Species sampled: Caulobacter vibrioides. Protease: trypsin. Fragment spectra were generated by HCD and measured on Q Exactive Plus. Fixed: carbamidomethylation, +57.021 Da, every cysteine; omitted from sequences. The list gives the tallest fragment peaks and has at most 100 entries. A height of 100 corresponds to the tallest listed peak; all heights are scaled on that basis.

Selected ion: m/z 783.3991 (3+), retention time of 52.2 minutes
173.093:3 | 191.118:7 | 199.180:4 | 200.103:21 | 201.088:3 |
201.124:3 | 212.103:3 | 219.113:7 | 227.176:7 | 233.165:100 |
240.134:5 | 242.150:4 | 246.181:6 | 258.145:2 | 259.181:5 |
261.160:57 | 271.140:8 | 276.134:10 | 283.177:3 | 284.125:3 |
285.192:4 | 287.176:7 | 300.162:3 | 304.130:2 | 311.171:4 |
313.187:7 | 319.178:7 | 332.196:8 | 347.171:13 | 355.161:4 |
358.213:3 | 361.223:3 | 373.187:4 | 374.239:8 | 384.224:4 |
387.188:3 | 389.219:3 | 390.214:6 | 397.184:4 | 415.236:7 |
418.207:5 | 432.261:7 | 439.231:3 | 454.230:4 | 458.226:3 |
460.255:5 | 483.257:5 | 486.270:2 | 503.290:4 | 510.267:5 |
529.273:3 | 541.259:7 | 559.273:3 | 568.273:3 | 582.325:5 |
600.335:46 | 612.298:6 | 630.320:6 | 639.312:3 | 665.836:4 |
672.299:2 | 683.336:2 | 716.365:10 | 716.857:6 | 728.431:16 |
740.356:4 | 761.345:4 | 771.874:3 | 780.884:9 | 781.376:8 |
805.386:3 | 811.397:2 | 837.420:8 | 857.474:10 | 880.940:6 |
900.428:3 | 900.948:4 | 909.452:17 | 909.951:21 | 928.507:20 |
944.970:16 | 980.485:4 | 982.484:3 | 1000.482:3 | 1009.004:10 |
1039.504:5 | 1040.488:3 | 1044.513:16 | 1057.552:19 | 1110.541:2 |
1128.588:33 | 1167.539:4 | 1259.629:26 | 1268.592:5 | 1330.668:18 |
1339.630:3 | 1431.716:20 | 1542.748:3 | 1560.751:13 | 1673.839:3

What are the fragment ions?
246.181 y2 +VK | 374.239 y4 +GA | 600.335 y6 +PE | 728.431 y7 +K | 857.474 y8 +E | 928.507 y9 +A | 1057.552 y10 +E | 1128.588 y11 +A | 1259.629 y12 +M | 630.320 y12²⁺ | 1330.668 y13 +A | 665.836 y13²⁺ | 1431.716 y14 +T | 716.365 y14²⁺ | 1560.751 y15 +E | 780.884 y15²⁺ | 1673.839 y16 +L | 837.420 y16²⁺ | 880.940 y17²⁺ +S | 909.452 y18²⁺ +G | 944.970 y19²⁺ +A | 980.485 y20²⁺ +A | 1009.004 y21²⁺ +G | 1044.513 y22²⁺ +A | 261.160 b2 +LF | 332.196 b3 +A | 389.219 b4 +G | 460.255 b5 +A | 582.325 y6-H2O | 1542.748 y15-H2O | 771.874 y15-H2O²⁺ | 1000.482 y21-NH3²⁺ | 233.165 a2 | 361.223 a4 | 432.261 a5 | 173.093 internal TA | 191.118 internal FA-CO | 200.103 internal AGA | 201.088 internal AE | 201.124 internal SL | 219.113 internal FA | 240.134 internal EK-H2O | 258.145 internal EK | 271.140 internal AGAA | 276.134 internal FAG | 284.125 internal PEG | 304.130 internal TAM | 347.171 internal FAGA | 355.161 internal PEGA | 387.188 internal GSLE | 454.230 internal PEGAV | 458.226 internal EAEK | 909.951 y18²⁺ 13C

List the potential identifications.
LFAGAAGSLETAMAEAEKPEGAVK (0.99)
Probable co-eluting peptide: LLATGASFDALAMER (2+), giving 227.176 b2 | 805.386 y7 | 1167.539 y11 | 1268.592 y12 | 1339.630 y13